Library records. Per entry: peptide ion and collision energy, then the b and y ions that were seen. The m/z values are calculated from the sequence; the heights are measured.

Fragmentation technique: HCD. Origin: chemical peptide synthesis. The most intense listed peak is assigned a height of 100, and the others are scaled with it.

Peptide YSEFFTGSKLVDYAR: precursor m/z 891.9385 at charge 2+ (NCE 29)
[175.119, 19] [y_1],[246.156, 4] [y_2],[251.103, 16] [b_2],[380.145, 40] [b_3],[409.219, 86] [y_3],[524.246, 18] [y_4],[527.214, 26] [b_4],[555.301, 14] [y_10²⁺],[623.315, 21] [y_5],[628.835, 28] [y_11²⁺],
[674.282, 6] [b_5],[702.370, 67] [y_12²⁺],[736.399, 30] [y_6],[766.891, 34] [y_13²⁺],[810.407, 33] [y_14²⁺],[864.494, 28] [y_7],[951.526, 22] [y_8],[1008.547, 89] [y_9],[1109.595, 100] [y_10],[1160.562, 7] [b_10],
[1256.663, 50] [y_11],[1259.631, 6] [b_11],[1374.658, 17] [b_12],[1403.732, 19] [y_12]

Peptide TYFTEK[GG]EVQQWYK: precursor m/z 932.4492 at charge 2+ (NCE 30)
[147.113, 20] [y_1],[265.118, 100] [b_2],[310.176, 46] [y_2],[412.187, 22] [b_3],[496.255, 41] [y_3],[513.234, 9] [b_4],[611.814, 10] [y_8²⁺],[624.314, 35] [y_4],[726.859, 23] [y_10²⁺],[752.373, 43] [y_5],
[800.394, 38] [y_11²⁺],[851.441, 38] [y_6],[881.925, 7] [y_12²⁺],[884.415, 11] [b_6],[980.484, 67] [y_7],[1112.526, 9] [b_8],[1222.621, 49] [y_8],[1240.584, 8] [b_9],[1351.664, 30] [y_9],[1452.712, 35] [y_10],
[1599.780, 18] [y_11]

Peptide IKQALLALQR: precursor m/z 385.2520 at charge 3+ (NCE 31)
[175.119, 18] [y_1],[208.634, 5] [y_3²⁺],[242.186, 5] [b_2],[277.687, 1] [b_5²⁺],[303.178, 32] [y_2],[370.245, 6] [b_3],[416.262, 57] [y_3],[441.282, 21] [b_4],[487.299, 100] [y_4],[520.832, 3] [y_9²⁺],
[554.366, 20] [b_5],[600.383, 35] [y_5],[667.450, 4] [b_6],[713.467, 1] [y_6],[738.487, 1] [b_7],[784.504, 2] [y_7]

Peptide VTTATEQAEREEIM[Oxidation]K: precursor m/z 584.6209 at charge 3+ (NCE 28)
[147.113, 4] [y_1],[201.123, 17] [b_2],[294.148, 6] [y_2],[407.232, 3] [y_3],[511.253, 1] [y_8²⁺],[536.275, 2] [y_4],[575.282, 6] [y_9²⁺],[639.803, 7] [y_10²⁺],[690.327, 30] [y_11²⁺],[725.846, 32] [y_12²⁺],
[776.370, 100] [y_13²⁺],[821.419, 1] [y_6],[826.893, 40] [y_14²⁺],[950.461, 1] [y_7],[1021.498, 2] [y_8],[1149.557, 2] [y_9]

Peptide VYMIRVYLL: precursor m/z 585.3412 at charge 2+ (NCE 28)
[132.102, 19] [y_1],[245.186, 22] [y_2],[263.139, 30] [b_2],[463.252, 6] [b_7²⁺],[762.433, 12] [b_6],[776.503, 21] [y_6],[907.543, 100] [y_7],[925.496, 31] [b_7],[1038.580, 23] [b_8],[1070.607, 21] [y_8]

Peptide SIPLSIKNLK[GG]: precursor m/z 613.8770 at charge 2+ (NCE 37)
[201.123, 19] [b_2],[261.156, 47] [y_1],[298.176, 38] [b_3],[374.240, 31] [y_2],[411.260, 9] [b_4],[465.293, 2] [y_7²⁺],[488.283, 29] [y_3],[513.819, 24] [y_8²⁺],[616.378, 52] [y_4],[729.462, 19] [y_5],
[739.471, 2] [b_7],[816.494, 100] [y_6],[929.578, 33] [y_7],[1026.631, 23] [y_8]

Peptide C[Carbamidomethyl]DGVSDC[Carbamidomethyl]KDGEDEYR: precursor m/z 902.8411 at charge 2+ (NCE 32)
[175.119, 13] [y_1],[276.065, 33] [b_2],[333.086, 100] [b_3],[338.182, 37] [y_2],[432.155, 14] [b_4],[467.225, 31] [y_3],[519.187, 9] [b_5],[582.252, 14] [y_4],[586.238, 16] [y_9²⁺],[634.214, 7] [b_6],
[687.267, 26] [y_11²⁺],[736.802, 12] [y_12²⁺],[765.312, 66] [y_13²⁺],[768.316, 66] [y_6],[822.826, 11] [y_14²⁺],[883.343, 38] [y_7],[1011.438, 21] [y_8],[1037.366, 12] [b_9],[1171.468, 43] [y_9],[1286.495, 29] [y_10],
[1338.457, 7] [b_12],[1373.527, 83] [y_11],[1529.617, 9] [y_13]

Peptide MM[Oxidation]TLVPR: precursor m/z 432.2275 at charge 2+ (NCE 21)
[175.119, 2] [y_1],[272.172, 28] [y_2],[279.083, 46] [b_2],[366.707, 17] [y_6²⁺],[371.240, 14] [y_3],[380.131, 10] [b_3],[484.324, 19] [y_4],[493.215, 5] [b_4],[585.372, 100] [y_5],[592.283, 3] [b_5],
[732.407, 15] [y_6]

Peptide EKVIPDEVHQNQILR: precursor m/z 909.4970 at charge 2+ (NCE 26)
[258.145, 12] [b_2],[357.213, 18] [b_3],[470.297, 29] [b_4],[674.852, 41] [y_11²⁺],[731.394, 24] [y_12²⁺],[780.928, 12] [y_13²⁺],[908.506, 6] [y_7],[1348.697, 100] [y_11],[1461.781, 6] [y_12]

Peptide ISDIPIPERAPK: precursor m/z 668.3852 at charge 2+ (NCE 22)
[201.123, 7] [b_2],[244.166, 7] [y_2],[315.203, 2] [y_3],[316.150, 58] [b_3],[349.203, 2] [y_6²⁺],[429.234, 36] [b_4],[454.272, 50] [y_8²⁺],[471.304, 7] [y_4],[510.814, 56] [y_9²⁺],[526.287, 9] [b_5],
[568.327, 10] [y_10²⁺],[611.843, 9] [y_11²⁺],[639.371, 11] [b_6],[697.399, 38] [y_6],[810.483, 4] [y_7],[865.467, 3] [b_8],[907.536, 100] [y_8],[1020.620, 1] [y_9],[1021.568, 2] [b_9],[1092.605, 4] [b_10]